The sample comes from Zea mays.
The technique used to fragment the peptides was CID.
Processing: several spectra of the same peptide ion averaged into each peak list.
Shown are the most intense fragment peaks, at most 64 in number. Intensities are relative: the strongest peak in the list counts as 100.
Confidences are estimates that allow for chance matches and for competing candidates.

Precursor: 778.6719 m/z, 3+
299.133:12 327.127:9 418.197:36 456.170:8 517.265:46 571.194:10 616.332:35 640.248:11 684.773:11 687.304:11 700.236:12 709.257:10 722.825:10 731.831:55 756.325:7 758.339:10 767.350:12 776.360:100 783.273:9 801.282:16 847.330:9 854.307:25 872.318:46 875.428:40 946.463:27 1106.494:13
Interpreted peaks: [(776.360, "y(7)"), (731.831, "y(14)^2"), (517.265, "y(5)"), (872.318, "b(7)"), (875.428, "y(8)"), (418.197, "y(4)"), (616.332, "y(6)"), (946.463, "y(9)"), (854.307, "b(7)-18"), (801.282, "b(6)"), (1106.494, "y(10)"), (299.133, "a(2)"), (700.236, "b(5)"), (767.350, "y(15)^2"), (571.194, "b(4)"), (722.825, "y(14)-18^2"), (327.127, "b(2)"), (783.273, "b(6)-18"), (456.170, "b(3)")]
Best match: YYEDETAPTGTC(+57.02)AVC(+57.02)VVGGER
Estimated probability: 0.99
Mods: carbamidomethylation on C12 and carbamidomethylation on C15
Chemical formula: C97H148N26O37S2
Theoretical neutral mass: 2332.9940 Da
Order not fixed by the main ion series: P8-T11, G18-R21